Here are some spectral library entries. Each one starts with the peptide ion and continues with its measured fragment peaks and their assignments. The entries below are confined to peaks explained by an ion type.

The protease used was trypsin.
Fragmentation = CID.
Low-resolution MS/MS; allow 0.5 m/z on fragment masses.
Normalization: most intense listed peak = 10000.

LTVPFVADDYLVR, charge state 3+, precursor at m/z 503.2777
- 274.18: 4277 (y2)
- 329.16: 2035 (b6 2+)
- 333.18: 1658 (y5 2+)
- 364.64: 3765 (b7 2+)
- 387.22: 7671 (y3)
- 390.79: 3511 (y6 2+)
- 417.40: 2291 (y7-H2O 2+)
- 426.25: 9424 (y7 2+)
- 550.24: 6235 (y4)
- 551.27: 2698 (y4 isotope)
- 558.39: 5630 (b5)
- 561.62: 2007 (b10 2+)
- 598.05: 2391 (y10 2+)
- 608.97: 1768 (b11-H2O 2+)
- 617.71: 2462 (b11 2+)
- 647.54: 2499 (y11 2+)
- 657.35: 10000 (b6)
- 658.47: 3423 (b6 isotope)
- 665.37: 5225 (y5)
- 667.52: 2915 (b12 2+)
- 780.34: 5088 (y6)
- 851.53: 2876 (y7)
- 958.44: 3301 (b9)
- 1121.57: 1592 (b10)
Confidence: near certain, 99%

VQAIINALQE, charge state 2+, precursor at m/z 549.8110
- 258.12: 2947 (y2-H2O)
- 276.06: 4006 (y2)
- 384.20: 3018 (a4)
- 412.19: 7725 (b4)
- 460.21: 3313 (y4)
- 525.28: 9521 (b5)
- 574.21: 10000 (y5)
- 639.36: 3779 (b6)
- 687.44: 4353 (y6)
- 710.45: 3350 (b7)
- 806.54: 2283 (b8-NH3)
- 823.53: 6597 (b8)
- 951.59: 5420 (b9)
Confidence: near certain, 99%